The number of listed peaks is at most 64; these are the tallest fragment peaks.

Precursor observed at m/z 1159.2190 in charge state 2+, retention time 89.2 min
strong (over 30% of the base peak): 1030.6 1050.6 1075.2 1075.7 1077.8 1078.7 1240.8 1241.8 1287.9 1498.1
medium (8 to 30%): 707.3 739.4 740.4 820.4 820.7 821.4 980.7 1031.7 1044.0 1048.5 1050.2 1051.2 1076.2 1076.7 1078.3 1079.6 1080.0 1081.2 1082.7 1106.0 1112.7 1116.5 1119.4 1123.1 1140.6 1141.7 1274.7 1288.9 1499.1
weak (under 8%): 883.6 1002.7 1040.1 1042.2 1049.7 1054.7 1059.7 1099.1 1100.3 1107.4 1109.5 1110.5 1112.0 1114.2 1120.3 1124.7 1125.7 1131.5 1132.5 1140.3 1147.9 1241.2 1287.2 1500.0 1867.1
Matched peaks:
- 1077.8: y_4
- 1240.8: b_9
- 1498.1: y_8
- 1030.6: b_7
- 1287.9: y_6
- 820.4: b_5
- 1499.1: y_8 isotope
- 1031.7: b_7 isotope
- 707.3: b_4
- 1288.9: y_6 isotope
- 980.7: y_3
- 883.6: y_2
- 1110.5: b_8-NH3
- 1002.7: a_7
- 1059.7: y_4-H2O
- 1867.1: b_12
Candidate sequences: {"[iTRAQ8plex]-NSSNLPLPLPPK[iTRAQ8plex]K[iTRAQ8plex]": "99%"}
Elemental formula: C85[13C]21H181N26[15N]3O27
Intensity explained: 40%
Bonds covered: 7 of 12
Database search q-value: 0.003
Protein match: Phosphatidylinositol 4,5-bisphosphate 3-kinase catalytic subunit beta isoform (Pik3cb, Q8BTI9)

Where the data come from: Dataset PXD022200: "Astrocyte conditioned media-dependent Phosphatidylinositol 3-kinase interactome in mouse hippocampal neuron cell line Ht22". Taxon: Mus musculus. Conditions of this sample: strain: Ht22; material: cells; extract: PI3K p85 immunoprecipitate; mixed channels: astrocyte conditioned media x3, cell-free media x3, blocking-peptide negative control. Enzyme: trypsin. Run on Orbitrap Fusion, fragmented with CID. Fragment m/z values are accurate only to about 0.5.